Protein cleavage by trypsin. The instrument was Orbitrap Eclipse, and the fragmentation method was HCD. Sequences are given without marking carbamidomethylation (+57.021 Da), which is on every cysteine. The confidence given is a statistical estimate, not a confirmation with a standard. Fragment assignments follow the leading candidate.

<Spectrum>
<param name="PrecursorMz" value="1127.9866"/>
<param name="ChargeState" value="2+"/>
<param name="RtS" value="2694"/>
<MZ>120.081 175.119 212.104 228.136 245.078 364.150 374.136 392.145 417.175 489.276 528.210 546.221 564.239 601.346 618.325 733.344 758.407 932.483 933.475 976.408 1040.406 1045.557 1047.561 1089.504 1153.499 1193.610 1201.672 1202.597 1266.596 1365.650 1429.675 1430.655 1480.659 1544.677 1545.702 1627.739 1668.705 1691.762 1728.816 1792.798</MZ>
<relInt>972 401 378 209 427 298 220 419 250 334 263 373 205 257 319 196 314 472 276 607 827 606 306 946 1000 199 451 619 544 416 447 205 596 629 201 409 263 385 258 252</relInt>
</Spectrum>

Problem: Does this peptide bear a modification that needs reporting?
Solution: Yes, namely oxidation on M12.

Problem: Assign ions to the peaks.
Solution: y1 +R at 175.119 | y4 +SNL at 489.276 | y5 +E at 618.325 | y6 +D at 733.344 | y8 +CM(+15.99) at 1040.406 | y9 +L at 1153.499 | y10 +I at 1266.596 | y12 +DY at 1544.677 | y13 +F at 1691.762 | y14 +T at 1792.798 | b2 +ED at 245.078 | b3 +F at 392.145 | b5 +AT at 564.239 | y9-CH4SO at 1089.504 | y11-CH4SO at 1365.650 | y13-CH4SO at 1627.739 | b3-H2O at 374.136 | b5-H2O at 546.221 | a3 at 364.150 | internal NL at 228.136 | imm. F at 120.081

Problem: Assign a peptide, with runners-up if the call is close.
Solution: EDFATFDYILCM(+15.99)DESNLR
Confidence: 0.99
Alternatives: none close